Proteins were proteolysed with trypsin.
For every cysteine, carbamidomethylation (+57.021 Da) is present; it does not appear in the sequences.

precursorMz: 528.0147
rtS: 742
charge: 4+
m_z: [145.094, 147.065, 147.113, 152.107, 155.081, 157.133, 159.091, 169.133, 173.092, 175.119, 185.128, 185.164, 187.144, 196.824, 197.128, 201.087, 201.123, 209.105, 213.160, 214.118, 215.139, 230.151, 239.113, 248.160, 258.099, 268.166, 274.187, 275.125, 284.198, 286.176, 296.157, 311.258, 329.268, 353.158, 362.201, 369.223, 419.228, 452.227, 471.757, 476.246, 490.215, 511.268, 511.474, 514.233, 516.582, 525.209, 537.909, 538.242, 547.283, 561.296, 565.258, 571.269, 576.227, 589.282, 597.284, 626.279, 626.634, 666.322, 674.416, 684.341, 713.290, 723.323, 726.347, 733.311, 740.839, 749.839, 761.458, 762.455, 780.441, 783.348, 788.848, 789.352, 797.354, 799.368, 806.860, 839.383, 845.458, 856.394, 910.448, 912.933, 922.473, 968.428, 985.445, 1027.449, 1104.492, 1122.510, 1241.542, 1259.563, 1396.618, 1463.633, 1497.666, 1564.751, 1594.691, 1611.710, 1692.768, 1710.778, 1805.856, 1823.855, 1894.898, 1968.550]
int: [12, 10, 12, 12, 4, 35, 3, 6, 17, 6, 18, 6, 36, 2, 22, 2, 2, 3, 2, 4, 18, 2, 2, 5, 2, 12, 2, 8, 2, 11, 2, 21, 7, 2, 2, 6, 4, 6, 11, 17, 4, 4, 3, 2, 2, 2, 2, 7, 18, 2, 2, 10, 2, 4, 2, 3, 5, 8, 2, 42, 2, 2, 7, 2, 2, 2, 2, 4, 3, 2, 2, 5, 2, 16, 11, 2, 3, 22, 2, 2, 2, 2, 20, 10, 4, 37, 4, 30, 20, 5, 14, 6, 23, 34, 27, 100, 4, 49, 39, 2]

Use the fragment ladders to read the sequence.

The 4+ precursor at m/z 528.0147 corresponds to a neutral mass of 2108.030 Da.

y ions: C-terminus first, starting mass water plus a proton (19.018):
y1 147.113: +128.095 = K
y2 248.160: +101.047 = T
y3 362.201: +114.041 = N
y4 419.228: +57.027 = G
y5 476.246: +57.018 = G
y6 547.283: +71.037 = A
y7 684.341: +137.058 = H
y8 799.368: +115.027 = D
y9 985.445: +186.077 = W
y10 1122.510: +137.065 = H
y11 1259.563: +137.053 = H
y12 1396.618: +137.055 = H
y13 1497.666: +101.048 = T
y14 1611.710: +114.044 = N
y15 1710.778: +99.068 = V
y16 1823.855: +113.077 = L/I
y17 1894.898: +71.043 = A
Step from the final y ion to the whole peptide (MH+): 214.14 = a mass that would fit L/I + T

b series, N-terminal end first, starting from the mass of a proton (1.007):
b2 215.139: +214.132 = a mass that would fit L/I + T
b3 286.176: +71.037 = A

So far the sequence reads (214.132 Da)ALVNTHHHWDHAGGNTK, with masses in place of the unread parts. I and L are not distinguished.

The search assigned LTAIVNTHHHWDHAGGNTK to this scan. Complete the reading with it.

- LT: calculated 214.132, observed 214.132
Peptide mass: 2108.030 Da (calculated).

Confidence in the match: 99%
Assignments: 147.113 y1+, 157.133 internal AI-CO, 159.091 imm W, 173.092 y3-NH3++, 185.128 internal AI, 185.164 internal IV-CO, 187.144 a2+, 197.128 b2-H2O+, 209.105 internal HA, 213.160 internal IV, 214.118 internal VN, 215.139 b2+, 230.151 y2-H2O+, 239.113 internal TH, 248.160 y2+, 268.166 b3-H2O+, 275.125 internal HH, 284.198 internal AIV, 286.176 b3+, 353.158 internal NTH, 362.201 y3+, 419.228 y4+, 452.227 internal VNTH, 476.246 y5+, 490.215 internal NTHH, 537.909 y14+++, 547.283 y6+, 576.227 internal HHWD, 684.341 y7+, 797.354 y14-H2O++, 799.368 y8+, 968.428 y9-NH3+, 985.445 y9+, 1104.492 y10-H2O+, 1122.510 y10+, 1241.542 y11-H2O+, 1259.563 y11+, 1396.618 y12+, 1497.666 y13+, 1594.691 y14-NH3+, 1611.710 y14+, 1692.768 y15-H2O+, 1710.778 y15+, 1805.856 y16-H2O+, 1823.855 y16+, 1894.898 y17+